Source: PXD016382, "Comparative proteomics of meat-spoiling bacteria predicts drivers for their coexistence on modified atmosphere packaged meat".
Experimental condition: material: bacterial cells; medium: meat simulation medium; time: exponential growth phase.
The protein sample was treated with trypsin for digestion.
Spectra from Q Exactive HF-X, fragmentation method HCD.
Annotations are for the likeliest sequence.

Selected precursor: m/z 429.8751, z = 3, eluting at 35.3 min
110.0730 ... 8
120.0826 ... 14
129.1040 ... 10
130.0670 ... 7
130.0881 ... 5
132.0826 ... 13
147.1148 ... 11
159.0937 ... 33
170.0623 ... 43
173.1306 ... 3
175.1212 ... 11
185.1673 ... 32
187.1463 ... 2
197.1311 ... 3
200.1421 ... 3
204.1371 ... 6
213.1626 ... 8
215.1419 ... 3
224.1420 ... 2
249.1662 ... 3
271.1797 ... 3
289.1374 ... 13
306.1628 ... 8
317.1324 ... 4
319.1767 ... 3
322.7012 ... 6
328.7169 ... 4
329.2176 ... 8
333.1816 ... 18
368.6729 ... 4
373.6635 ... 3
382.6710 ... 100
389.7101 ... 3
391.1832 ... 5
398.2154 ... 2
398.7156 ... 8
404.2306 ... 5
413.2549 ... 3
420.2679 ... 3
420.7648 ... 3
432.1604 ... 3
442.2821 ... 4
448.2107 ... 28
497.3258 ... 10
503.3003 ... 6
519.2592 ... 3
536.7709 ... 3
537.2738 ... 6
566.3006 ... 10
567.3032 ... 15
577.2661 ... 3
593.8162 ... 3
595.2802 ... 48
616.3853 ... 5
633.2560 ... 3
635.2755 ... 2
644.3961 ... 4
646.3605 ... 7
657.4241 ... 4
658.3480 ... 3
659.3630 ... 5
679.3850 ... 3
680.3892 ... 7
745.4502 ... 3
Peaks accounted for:
120.0826: imm. F
175.1212: y1
319.1767: y3
519.2592: y5
Interpretation: GKFDFSSAESGR, probability 90%
Chemical formula: C55H82N16O20; Cleavages seen: 3 of 11; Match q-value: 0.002; From protein: DUF956 family protein (C122C_1460, A0A9Q3SWX7); Residues: 78-89; Organism: Leuconostoc gasicomitatum; Measured neutral mass: 1286.603 Da